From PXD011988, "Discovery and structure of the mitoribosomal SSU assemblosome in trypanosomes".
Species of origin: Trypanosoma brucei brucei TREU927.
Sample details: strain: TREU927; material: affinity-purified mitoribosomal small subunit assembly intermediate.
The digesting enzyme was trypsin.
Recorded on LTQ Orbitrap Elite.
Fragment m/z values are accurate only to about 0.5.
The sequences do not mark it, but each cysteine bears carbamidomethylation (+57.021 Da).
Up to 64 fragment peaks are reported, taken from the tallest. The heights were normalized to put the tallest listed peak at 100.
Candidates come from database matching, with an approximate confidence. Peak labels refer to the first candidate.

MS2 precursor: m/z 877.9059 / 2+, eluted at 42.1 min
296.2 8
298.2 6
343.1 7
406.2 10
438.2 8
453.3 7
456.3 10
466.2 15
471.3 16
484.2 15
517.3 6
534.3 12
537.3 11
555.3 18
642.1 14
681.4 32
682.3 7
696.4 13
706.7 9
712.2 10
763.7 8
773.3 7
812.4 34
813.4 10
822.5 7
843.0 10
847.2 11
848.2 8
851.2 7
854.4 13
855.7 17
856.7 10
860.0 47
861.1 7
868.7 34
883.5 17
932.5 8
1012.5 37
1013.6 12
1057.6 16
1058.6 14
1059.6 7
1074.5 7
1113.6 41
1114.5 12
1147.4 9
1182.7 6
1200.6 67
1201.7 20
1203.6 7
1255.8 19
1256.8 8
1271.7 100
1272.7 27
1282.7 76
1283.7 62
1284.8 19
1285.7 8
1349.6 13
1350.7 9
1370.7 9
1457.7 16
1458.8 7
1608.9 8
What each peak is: 298.2 (b3); 406.2 (y3); 456.3 (a5); 466.2 (b5-H2O); 484.2 (b5); 517.3 (y4-NH3); 534.3 (y4); 537.3 (b6-H2O); 555.3 (b6); 681.4 (y5); 682.3 (y5+i); 812.4 (y6); 813.4 (y6+i); 854.4 (b9-H2O); 868.7 (p-H2O²⁺); 883.5 (y7); 1012.5 (y8); 1013.6 (y8+i); 1074.5 (b11); 1113.6 (y9); 1114.5 (y9+i); 1182.7 (y10-H2O); 1200.6 (y10); 1201.7 (y10+i); 1203.6 (b12-H2O); 1271.7 (y11); 1272.7 (y11+i); 1349.6 (b13); 1350.7 (b13+i); 1370.7 (y12); 1457.7 (y13); 1458.8 (y13+i); 1608.9 (b15)
Potential peptides:
#1 APESVASTEAMFQCVK (very high)
Mods: only the fixed ones
Calculated monoisotopic mass: 1753.8015 Da
Precursor error: -2.4 ppm
Intensity explained: 58%
Backbone bonds with an ion: 12 of 15
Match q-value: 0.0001
Protein match: Pentacotripeptide-repeat region of PRORP domain-containing protein (Tb11.02.5120, Q384U4)
Residues whose order the peaks leave open: A1-E3, C14-V15